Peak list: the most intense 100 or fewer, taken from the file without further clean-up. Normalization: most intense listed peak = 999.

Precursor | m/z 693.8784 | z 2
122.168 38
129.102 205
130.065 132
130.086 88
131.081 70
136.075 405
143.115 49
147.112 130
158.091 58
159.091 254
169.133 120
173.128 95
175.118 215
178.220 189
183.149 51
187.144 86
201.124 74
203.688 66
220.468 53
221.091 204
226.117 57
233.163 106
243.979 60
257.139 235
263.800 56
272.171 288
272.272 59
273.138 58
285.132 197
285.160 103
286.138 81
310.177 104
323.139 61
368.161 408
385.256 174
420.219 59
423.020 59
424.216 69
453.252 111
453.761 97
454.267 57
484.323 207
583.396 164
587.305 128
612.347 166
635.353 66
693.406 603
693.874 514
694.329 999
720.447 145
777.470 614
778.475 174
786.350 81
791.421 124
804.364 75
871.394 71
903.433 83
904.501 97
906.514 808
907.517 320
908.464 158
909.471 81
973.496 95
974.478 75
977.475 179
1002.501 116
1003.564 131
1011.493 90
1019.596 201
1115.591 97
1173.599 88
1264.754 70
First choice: YGFIEGHVVIPR, probability 0.99
Calculated monoisotopic mass: 1385.7456 Da; Explained intensity: 48%; Bond coverage: 11 of 11; Protein's organism: Homo sapiens; Observed mass: 1385.742 Da
Assigned peaks:
| m/z | ion |
|---|---|
| 136.075 | immonium Y |
| 158.091 | y1-NH3 |
| 175.118 | y1 |
| 221.091 | b2 |
| 272.171 | y2 |
| 368.161 | b3 |
| 385.256 | y3 |
| 453.761 | y8²⁺ |
| 454.267 | y8²⁺ 13C |
| 484.323 | y4 |
| 583.396 | y5 |
| 612.347 | y11²⁺ |
| 693.874 | precursor²⁺ |
| 720.447 | y6 |
| 777.470 | y7 |
| 778.475 | y7 13C |
| 786.350 | b7-H2O |
| 804.364 | b7 |
| 903.433 | b8 |
| 906.514 | y8 |
| 907.517 | y8 13C |
| 1002.501 | b9 |
| 1019.596 | y9 |
| 1115.591 | b10 |

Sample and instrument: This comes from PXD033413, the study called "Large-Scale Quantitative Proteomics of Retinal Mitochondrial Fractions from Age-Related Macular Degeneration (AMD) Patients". Species sampled: Homo sapiens. Sample details: material: retinal pigment epithelium, organelle-enriched fraction; clinical group: no AMD (Minnesota Grading System stage 1). Cleaved with trypsin. Source instrument: Orbitrap Fusion Lumos.